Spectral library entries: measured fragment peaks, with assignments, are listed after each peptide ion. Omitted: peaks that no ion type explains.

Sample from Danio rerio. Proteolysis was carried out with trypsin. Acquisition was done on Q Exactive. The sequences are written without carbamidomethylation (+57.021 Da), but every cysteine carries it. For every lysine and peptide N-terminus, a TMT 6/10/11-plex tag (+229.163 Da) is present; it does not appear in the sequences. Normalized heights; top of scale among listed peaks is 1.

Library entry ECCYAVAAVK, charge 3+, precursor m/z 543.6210
```
133.044/0.067 "imm C(cam)"
136.076/0.965 "imm Y"
143.118/0.064 "internal AV-CO"
171.113/0.066 "internal AV"
230.170/0.773 "intact tag"
331.218/0.064 "a1"
359.215/0.218 "b1"
376.276/1.000 "y1"
475.345/0.452 "y2"
519.244/0.229 "b2"
546.382/0.396 "y3"
617.418/0.506 "y4"
651.280/0.362 "a3"
679.275/0.877 "b3"
716.491/0.067 "y5"
814.340/0.378 "a4"
842.337/0.537 "b4"
885.380/0.125 "a5"
913.376/0.607 "b5"
```
Match probability: 0.99

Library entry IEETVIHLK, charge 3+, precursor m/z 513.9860
```
110.072/0.874 "imm H"
223.155/0.094 "internal IH-CO"
230.170/1.000 "intact tag"
251.151/0.109 "internal IH"
313.714/0.155 "y3++"
315.260/0.118 "a1"
343.254/0.230 "b1"
376.276/0.749 "y1"
444.304/0.034 "a2"
472.297/0.170 "b2"
489.360/0.657 "y2"
573.344/0.116 "a3"
601.339/0.460 "b3"
626.419/0.218 "y3"
674.394/0.122 "a4"
684.377/0.140 "b4-H2O"
702.388/0.620 "b4"
773.460/0.126 "a5"
783.448/0.051 "b5-H2O"
801.456/0.263 "b5"
914.540/0.048 "b6"
```
Match probability: 0.99

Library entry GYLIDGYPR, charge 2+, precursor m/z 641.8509
```
112.087/0.116 "imm R-NH3"
136.076/0.518 "imm Y"
158.092/0.147 "y1-NH3"
175.119/0.340 "y1"
230.170/1.000 "intact tag"
255.145/0.469 "y2-NH3"
272.171/0.156 "y2"
287.192/0.144 "b1"
422.260/0.162 "a2"
450.256/0.385 "b2"
492.257/0.836 "y4"
535.344/0.126 "a3"
563.338/0.317 "b3"
676.424/0.099 "b4"
791.450/0.262 "b5"
848.472/0.265 "b6"
```
Match probability: 0.99